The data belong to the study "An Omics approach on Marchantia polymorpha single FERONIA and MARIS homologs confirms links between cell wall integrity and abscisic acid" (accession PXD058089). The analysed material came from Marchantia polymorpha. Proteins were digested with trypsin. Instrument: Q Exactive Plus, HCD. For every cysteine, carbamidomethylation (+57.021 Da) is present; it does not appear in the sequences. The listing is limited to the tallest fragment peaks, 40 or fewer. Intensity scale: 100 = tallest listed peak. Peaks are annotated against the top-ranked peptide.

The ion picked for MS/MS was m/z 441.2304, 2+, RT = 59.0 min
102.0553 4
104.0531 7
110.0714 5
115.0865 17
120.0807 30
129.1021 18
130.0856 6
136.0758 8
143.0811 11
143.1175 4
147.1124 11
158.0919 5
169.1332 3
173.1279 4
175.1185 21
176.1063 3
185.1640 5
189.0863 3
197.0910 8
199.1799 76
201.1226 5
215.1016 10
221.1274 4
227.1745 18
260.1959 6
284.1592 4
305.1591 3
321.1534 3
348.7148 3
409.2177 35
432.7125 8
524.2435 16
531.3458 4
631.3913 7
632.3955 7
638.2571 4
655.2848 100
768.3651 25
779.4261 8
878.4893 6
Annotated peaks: 175.12 y1 +R | 409.22 y3 +SF | 524.24 y4 +D | 655.28 y5 +M | 768.37 y6 +I | 227.17 b2 +II | 158.09 y1-NH3 | 305.16 y2-NH3 | 638.26 y5-NH3 | 199.18 a2 | 432.71 precursor-NH3++ | 104.05 imm(M) | 120.08 imm(F)
Top candidate: IIMDSFR
Conf.: 99%
Next best: none
Modifications: none | Formula: C39H64N10O11S | Cleavages seen: 5 of 6 | Source protein: Uncharacterized protein (AXG93_3415s1150, A0A176WGX9) | Protein's organism: Marchantia polymorpha | Precursor neutral mass: 880.446 Da | Residues whose order the peaks leave open: S5-F6